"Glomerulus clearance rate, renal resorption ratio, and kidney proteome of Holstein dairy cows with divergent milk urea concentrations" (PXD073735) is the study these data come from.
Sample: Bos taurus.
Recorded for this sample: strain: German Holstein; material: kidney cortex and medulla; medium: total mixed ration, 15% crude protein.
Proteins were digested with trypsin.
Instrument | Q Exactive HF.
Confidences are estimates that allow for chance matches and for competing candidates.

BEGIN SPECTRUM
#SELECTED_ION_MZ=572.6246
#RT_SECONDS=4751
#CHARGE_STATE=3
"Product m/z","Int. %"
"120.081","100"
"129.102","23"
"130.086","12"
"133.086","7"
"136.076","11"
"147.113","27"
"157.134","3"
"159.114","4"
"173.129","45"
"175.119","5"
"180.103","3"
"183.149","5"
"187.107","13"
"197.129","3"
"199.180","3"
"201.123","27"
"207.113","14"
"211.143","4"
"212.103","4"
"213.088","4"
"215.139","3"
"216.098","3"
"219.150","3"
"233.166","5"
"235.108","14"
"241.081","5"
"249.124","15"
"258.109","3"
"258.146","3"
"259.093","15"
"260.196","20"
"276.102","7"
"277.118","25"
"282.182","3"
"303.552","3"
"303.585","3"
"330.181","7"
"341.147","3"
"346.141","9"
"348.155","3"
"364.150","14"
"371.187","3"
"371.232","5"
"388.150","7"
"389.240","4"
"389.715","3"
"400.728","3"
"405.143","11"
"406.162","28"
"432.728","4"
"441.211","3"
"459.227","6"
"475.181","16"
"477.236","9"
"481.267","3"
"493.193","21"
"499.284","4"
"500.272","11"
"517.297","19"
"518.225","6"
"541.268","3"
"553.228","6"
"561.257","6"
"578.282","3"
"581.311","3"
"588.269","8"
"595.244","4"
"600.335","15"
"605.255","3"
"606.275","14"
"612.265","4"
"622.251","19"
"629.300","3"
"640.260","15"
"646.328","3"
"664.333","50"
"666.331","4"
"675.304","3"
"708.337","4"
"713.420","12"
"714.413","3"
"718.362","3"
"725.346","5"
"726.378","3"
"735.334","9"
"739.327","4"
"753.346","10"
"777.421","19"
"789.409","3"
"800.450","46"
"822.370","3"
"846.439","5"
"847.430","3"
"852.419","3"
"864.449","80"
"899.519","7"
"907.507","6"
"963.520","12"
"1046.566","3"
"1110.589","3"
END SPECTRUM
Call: ISFEEFVSLM[Oxidation]QELK, 0.99
Chemical formula: C78H122N16O25S | Precursor mass error: +1.9 ppm | Matched intensity: 80% | Cleavages seen: 11 of 13 | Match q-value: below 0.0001 | From protein: Plastin-1 (PLS1, A6H742) | Measured neutral mass: 1714.852 Da | Order not fixed by the main ion series: I1-S2, F3-E4
Fragment annotation: imm F 120.081, y1-H2O 129.102, y1-NH3 130.086, y1 147.113, internal-VS-CO 159.114, a2 173.129, internal-VS 187.107, b2 201.123, internal-SF-CO 207.113, internal-SF 235.108, internal-EE-H2O 241.081, internal-FE-CO 249.124, internal-QE 258.109, internal-EE 259.093, y2 260.196, internal-M[Oxidation]Q 276.102, internal-FE 277.118, b3-H2O 330.181, internal-SFE-H2O 346.141, internal-SFE 364.150, y3-H2O 371.232, internal-FEE-H2O 388.150, y3 389.240, y7-CH4SO 2+ 400.728, internal-M[Oxidation]QE 405.143, internal-FEE 406.162, y7 2+ 432.728, b4-H2O 459.227, b4 477.236, internal-SFEE 493.193, y4-H2O 499.284, y4-NH3 500.272, y4 517.297, internal-LM[Oxidation]QE 518.225, internal-FEEF 553.228, a5 578.282, b5-H2O 588.269, y5-CH4SO 600.335, b5 606.275, y5-H2O 646.328, y5 664.333, y6-CH4SO 713.420, a6 725.346, b6-H2O 735.334, b6 753.346, y6 777.421, y7-CH4SO 800.450, y7-H2O 846.439, y7-NH3 847.430, b7 852.419, y7 864.449, y8-CH4SO 899.519, y8 963.520, y9 1110.589